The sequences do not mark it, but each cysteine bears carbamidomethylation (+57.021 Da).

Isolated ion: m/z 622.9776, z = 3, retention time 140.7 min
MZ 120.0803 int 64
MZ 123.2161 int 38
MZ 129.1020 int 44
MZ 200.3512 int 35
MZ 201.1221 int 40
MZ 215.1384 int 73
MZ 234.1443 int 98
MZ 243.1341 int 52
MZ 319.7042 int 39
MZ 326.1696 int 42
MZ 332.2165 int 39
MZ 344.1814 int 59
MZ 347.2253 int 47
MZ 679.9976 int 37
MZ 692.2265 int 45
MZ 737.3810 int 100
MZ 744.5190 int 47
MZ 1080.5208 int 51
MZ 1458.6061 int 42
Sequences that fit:
1. LETLAQMDDLQDFLSK (confidence 90%)
Mods: none | Calculated monoisotopic mass: 1865.9081 Da | Mass error: +1.5 ppm | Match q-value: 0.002 | Protein: Inter-alpha-trypsin inhibitor heavy chain H2 (ITIH2, P19823) | Organism: Homo sapiens | Residues the ladder does not order: L1-E2, L4-M7, D8-L10, Q11-F13, S15-K16
Fragment assignments: F immonium 120.0803; y1-H2O 129.1020; int. LS 201.1221; a2 215.1384; y2 234.1443; b2 243.1341; b3-H2O 326.1696; b3 344.1814; y3 347.2253; y6 737.3810; y9 1080.5208

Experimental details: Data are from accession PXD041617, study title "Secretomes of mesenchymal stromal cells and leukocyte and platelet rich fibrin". Species of origin: Homo sapiens. Recorded for this sample: material: L-PRF conditioned medium; extract: conditioned medium, 3 kDa ultrafiltration. The sample was digested using trypsin. For these measurements the instrument was LTQ Orbitrap Elite and fragmentation was done by HCD.